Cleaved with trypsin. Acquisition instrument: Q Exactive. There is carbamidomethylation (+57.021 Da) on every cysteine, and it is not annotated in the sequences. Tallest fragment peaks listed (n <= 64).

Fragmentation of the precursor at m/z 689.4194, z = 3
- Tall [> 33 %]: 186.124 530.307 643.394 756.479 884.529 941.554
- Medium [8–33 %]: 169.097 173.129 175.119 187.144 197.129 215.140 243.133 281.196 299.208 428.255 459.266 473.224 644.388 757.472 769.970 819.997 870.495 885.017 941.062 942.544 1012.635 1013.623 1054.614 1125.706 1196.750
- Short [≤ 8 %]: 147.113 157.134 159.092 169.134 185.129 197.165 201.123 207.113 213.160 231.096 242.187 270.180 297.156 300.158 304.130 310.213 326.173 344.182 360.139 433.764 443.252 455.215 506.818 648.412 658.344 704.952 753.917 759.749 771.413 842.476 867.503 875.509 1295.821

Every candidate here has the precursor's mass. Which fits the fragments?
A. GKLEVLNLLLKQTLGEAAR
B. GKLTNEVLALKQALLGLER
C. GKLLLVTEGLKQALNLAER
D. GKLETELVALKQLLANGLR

Pick D, GKLETELVALKQLLANGLR. Counting the matched b and y ions gives 7 for A, 6 for B, 5 for C and 22 for D.

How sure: very high
Interpreted peaks: y8 884.529 | b2 186.124 | y6 643.394 | y5 530.307 | y7 756.479 | y17²⁺ 941.062 | y9 1012.635 | y1 175.119 | y11 1196.750 | b3-H2O 281.196 | y15²⁺ 819.997 | b3 299.208 | y4 459.266 | b2-NH3 169.097 | y10 1125.706 | int(LE-CO) 215.140 | b10 1054.614 | b8 870.495 | int(LETE) 473.224 | b4 428.255 | int(LE) 243.133 | b7 771.413 | int(KL) 242.187 | y12²⁺ 648.412 | int(AL-CO) 157.134 | y8-NH3 867.503 | int(LET) 344.182 | y12 1295.821 | int(AL) 185.129 | int(ETE) 360.139 | y13²⁺ 704.952 | int(LET-H2O) 326.173 | y9²⁺ 506.818 | y16-H2O²⁺ 875.509 | b6 658.344 | int(LV) 213.160 | int(ET) 231.096 | int(TELV) 443.252